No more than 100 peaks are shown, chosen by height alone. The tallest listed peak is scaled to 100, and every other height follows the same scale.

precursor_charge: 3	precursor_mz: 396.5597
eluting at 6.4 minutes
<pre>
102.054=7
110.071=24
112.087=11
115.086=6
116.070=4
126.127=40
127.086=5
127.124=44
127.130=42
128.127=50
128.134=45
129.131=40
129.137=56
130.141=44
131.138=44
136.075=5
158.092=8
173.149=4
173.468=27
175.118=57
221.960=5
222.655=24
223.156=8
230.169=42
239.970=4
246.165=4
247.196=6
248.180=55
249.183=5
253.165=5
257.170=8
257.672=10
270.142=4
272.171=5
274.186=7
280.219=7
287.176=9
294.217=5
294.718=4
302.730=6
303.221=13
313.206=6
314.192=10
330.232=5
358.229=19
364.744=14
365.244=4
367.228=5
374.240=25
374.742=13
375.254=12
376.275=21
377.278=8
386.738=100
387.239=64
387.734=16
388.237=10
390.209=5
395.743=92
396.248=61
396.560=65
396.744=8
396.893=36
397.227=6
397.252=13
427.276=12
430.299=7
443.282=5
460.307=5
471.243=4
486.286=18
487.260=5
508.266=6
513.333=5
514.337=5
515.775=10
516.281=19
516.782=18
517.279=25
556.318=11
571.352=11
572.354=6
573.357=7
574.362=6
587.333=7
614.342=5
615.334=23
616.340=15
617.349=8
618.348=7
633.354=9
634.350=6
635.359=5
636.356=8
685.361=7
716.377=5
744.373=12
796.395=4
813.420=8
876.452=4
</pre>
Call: [TMT6plex]-QQEELRR - 0.95
PTMs: a TMT 6/10/11-plex tag on the N-terminus
Calculated mass: 1186.6621 Da
Precursor mass error: -4.1 ppm
Matched intensity: 48%
Bond coverage: 5 of 6
Precursor neutral mass: 1186.657 Da
Assigned peaks: imm E 102.054; imm R-NH3 112.087; reporter 126.127; reporter 127.124; reporter 127.130; reporter 128.127; reporter 128.134; reporter 129.131; reporter 129.137; reporter 130.141; reporter 131.138; y1-NH3 158.092; y1 175.118; y3^2 222.655; y3^2 isotope 223.156; whole tag 230.169; y4^2 287.176; y2-H2O 313.206; y2-NH3 314.192; a1 330.232; b1 358.229; prec^3 396.560; prec^3 isotope 396.893; prec^3 2nd isotope 397.227; y3-NH3 427.276; b2 486.286; y4-NH3 556.318; y4 573.357; a3 587.333; b3 615.334; b3 isotope 616.340; y5-NH3 685.361; a4 716.377; b4 744.373; y6-NH3 813.420

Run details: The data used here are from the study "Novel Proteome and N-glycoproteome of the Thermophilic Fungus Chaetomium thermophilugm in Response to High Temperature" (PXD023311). The sample was taken from Thermochaetoides thermophila. Recorded for this sample: strain: CGMCC 3.17990; material: mycelium; medium: CCM medium; time: 3 days growth; temperature: 30, 50 and 55 °C mixed in one TMT set; fraction: 4. Peptides were generated by digestion with trypsin. Instrument: Q Exactive Plus, HCD.